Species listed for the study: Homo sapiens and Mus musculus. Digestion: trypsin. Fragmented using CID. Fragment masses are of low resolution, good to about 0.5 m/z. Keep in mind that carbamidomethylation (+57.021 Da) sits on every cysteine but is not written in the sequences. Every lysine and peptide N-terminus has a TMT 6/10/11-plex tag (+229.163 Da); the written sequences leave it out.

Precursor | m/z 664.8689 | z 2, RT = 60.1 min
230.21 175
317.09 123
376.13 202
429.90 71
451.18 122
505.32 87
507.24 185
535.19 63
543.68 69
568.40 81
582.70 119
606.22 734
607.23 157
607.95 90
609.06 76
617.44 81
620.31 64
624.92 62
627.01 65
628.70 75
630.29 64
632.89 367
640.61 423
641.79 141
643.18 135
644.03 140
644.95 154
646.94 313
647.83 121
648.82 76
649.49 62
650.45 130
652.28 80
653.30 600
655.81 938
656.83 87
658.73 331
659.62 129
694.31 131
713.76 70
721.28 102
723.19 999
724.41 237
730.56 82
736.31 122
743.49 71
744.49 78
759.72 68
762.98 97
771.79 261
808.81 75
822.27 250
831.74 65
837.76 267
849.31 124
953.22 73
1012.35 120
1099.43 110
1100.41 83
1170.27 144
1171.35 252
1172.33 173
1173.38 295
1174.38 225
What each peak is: y1 +K at 376.13 | y2 +M at 507.24 | y3 +V at 606.22 | y4 +D at 721.28 | y5 +Q at 849.31 | y6 +Y at 1012.35 | b1 +S at 317.09 | b4 +YQD at 723.19 | b5 +V at 822.27 | b6 +M at 953.22 | parent-H2O++ at 655.81 | y3 13C at 607.23
Proposed peptide: SYQDVMK
Conf.: 99%
Other candidates: -
Mods: only the fixed ones | Theoretical neutral mass: 1327.7212 Da | Precursor error: +1.6 ppm | Intensity explained: 35% | Bond coverage: 6 of 6 | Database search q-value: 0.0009 | Protein match: Protein spire homolog 1 (Spire1, Q52KF3) | Position in protein: 37-43 | Organism: Mus musculus | Measured neutral mass: 1327.723 Da | Residues the ladder does not order: none